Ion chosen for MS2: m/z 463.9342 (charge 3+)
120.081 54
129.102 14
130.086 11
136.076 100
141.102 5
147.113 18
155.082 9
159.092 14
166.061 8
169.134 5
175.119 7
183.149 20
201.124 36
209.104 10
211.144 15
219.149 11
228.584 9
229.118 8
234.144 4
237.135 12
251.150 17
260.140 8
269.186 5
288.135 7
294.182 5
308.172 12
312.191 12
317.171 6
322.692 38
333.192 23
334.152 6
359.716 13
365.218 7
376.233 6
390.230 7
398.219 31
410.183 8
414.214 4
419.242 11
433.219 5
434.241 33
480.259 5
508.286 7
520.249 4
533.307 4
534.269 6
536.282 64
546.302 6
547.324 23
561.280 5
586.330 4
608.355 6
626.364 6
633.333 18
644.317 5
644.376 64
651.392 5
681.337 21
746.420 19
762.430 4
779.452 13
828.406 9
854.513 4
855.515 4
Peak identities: y1 +K at 147.113 | y2 +W at 333.192 | y3 +T at 434.241 | y4 +L at 547.324 | y5 +P at 644.376 | y5++ at 322.692 | y7 +PL at 854.513 | b2 +DL at 229.118 | b5 +VHA at 536.282 | b6 +P at 633.333 | b6++ at 317.171 | b7 +L at 746.420 | y1-H2O at 129.102 | y1-NH3 at 130.086 | y5-H2O at 626.364 | a2 at 201.124 | a5 at 508.286 | internal PL-CO at 183.149 | internal HA at 209.104 | internal PL at 211.144 | internal VH at 237.135 | internal TW-CO at 260.140 | internal TW at 288.135 | internal PLT-H2O at 294.182 | internal VHA at 308.172 | internal PLT at 312.191 | internal HAPL at 419.242 | W immonium at 159.092 | y7 isotope at 855.515
Putative peptide: DLVHAPLPLTWK [confident]
PTMs: none | Chemical formula: C67H104N16O16 | Monoisotopic mass: 1388.7816 Da | Mass error: -0.6 ppm | Intensity explained: 55% | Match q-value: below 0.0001 | Taxon: Homo sapiens

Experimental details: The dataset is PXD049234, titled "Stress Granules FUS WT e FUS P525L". Organism(s): Homo sapiens. The study characterises the protein content of stress granules in a neural human cell model carrying wild-type FUS or the ALS-linked FUS P525L mutant. Stress granules induced by arsenite were immunoprecipitated through GFP-tagged G3BP1, with beads-only controls, in triplicate. Experimental condition: material: stress granule immunoprecipitate; genotype: FUS P525L; treatment: anti-GFP pull-down (GFP-G3BP1); stress: sodium arsenite 0.5 mM. Protease for the digest: trypsin. For these measurements the instrument was Orbitrap Exploris 480 and fragmentation was done by HCD.